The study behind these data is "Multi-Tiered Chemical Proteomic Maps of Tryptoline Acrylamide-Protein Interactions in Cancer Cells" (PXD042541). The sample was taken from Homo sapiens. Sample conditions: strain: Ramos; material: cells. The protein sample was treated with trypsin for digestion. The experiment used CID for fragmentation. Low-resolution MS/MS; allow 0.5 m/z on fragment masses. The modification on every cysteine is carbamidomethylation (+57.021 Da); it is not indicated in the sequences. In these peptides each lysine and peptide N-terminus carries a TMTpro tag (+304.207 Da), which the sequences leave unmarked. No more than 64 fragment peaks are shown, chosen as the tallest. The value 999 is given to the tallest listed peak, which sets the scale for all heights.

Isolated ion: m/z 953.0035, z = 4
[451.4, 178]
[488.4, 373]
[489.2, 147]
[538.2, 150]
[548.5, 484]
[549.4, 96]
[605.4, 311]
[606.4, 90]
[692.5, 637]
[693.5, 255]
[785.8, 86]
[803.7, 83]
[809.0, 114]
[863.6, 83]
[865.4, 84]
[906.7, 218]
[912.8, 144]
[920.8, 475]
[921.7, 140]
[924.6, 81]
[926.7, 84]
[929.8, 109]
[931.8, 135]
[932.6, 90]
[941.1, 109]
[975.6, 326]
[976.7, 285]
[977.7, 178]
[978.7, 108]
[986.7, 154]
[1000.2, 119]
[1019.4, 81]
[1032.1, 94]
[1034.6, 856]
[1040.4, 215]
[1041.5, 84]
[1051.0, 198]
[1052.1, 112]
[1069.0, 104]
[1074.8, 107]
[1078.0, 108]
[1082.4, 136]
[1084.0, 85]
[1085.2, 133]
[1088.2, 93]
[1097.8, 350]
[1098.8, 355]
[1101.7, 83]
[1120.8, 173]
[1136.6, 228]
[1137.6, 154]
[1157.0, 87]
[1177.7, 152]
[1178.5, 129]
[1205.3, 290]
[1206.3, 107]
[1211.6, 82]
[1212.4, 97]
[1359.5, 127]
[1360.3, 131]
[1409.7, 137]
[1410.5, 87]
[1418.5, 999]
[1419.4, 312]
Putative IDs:
1) NDQNSSGEPEYSQVIQINLNSIVPSVSGPK | probable
Formula: C152[13C]14H268N40[15N]4O57 | Calculated mass: 3807.9776 Da | Mass error: +1.9 ppm | Share of listed intensity explained: 30% | Backbone bonds with an ion: 9 of 29 | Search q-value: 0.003 | Protein's organism: Homo sapiens | Residues the ladder does not order: N1-S5, S6-E8, P9-I17, N18-I22, P24-V26
Assigned peaks:
y1 451.4
y2 548.5
y3 605.4
y4 692.5
y7 975.6
y7++ 488.4
y8 1074.8
b5 863.6
b8 1136.6
b17++ 1097.8
b16-H2O++ 1032.1
y2 isotope 549.4
y3 isotope 606.4
y4 isotope 693.5
b8 isotope 1137.6